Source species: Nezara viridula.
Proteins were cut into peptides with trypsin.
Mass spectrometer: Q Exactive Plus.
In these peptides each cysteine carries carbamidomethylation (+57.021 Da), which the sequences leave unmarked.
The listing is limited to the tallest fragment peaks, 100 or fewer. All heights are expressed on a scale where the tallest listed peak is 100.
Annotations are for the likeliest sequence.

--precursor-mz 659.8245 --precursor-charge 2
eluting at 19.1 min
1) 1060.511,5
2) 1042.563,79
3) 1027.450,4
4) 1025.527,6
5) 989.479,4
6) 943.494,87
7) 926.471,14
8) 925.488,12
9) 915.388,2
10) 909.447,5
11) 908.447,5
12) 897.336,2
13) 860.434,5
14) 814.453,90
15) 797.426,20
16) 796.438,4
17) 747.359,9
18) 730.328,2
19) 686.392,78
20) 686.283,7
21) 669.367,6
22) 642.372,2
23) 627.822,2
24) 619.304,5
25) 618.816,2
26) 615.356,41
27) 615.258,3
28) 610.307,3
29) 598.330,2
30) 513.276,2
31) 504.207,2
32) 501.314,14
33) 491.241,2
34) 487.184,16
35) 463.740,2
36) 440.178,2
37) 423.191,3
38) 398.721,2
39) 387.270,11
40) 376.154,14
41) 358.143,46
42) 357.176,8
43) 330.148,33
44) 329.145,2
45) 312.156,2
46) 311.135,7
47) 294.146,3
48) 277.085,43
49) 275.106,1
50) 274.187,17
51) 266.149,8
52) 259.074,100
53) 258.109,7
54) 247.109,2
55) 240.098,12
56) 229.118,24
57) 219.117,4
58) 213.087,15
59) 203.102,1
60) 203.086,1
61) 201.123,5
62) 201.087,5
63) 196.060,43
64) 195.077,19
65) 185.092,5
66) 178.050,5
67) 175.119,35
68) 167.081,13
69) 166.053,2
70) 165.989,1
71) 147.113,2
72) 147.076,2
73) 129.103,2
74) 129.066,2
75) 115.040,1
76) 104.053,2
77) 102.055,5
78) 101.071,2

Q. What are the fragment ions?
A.
ion	m/z
y1 +R	175.119
y2 +V	274.187
y3 +L	387.270
y4 +N	501.314
y5 +N	615.356
y6 +A	686.392
y7 +Q	814.453
y8 +E	943.494
y9 +V	1042.563
b2 +EM[Oxidation]	277.085
b3 +V	376.154
y5-NH3	598.330
y6-NH3	669.367
y7-NH3	797.426
y8-H2O	925.488
y8-NH3	926.471
y8-NH3^2	463.740
y9-NH3	1025.527
y9-NH3^2	513.276
b2-CH4SO	213.087
b2-H2O	259.074
b3-CH4SO	312.156
b3-H2O	358.143
b4-H2O	487.184
b6-H2O	686.283
b9-H2O	1027.450
a1	102.055
parent-CH4SO^2	627.822
VE-CO internal	201.123
M[Oxidation]V-CO internal	219.117
VE internal	229.118
EQ-H2O internal	240.098
M[Oxidation]V internal	247.109
EQ internal	258.109
EQA-H2O internal	311.135
EQA internal	329.145
VEQ internal	357.176
imm(Q)	101.071
imm(M)	104.053

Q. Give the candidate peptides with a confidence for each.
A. {"EM[Oxidation]VEQANNLVR": "99%"}

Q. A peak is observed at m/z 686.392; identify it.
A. m/z 686.392 represents y6, namely the last 6 residues (ANNLVR), charge 1+.

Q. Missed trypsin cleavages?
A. The peptide contains none.

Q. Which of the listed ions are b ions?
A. b2 and b3.

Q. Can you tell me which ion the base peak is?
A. Ion: b2-H2O. m/z: 259.074. Corresponds to the first 2 residues (EM), charge 1+ after loss of water.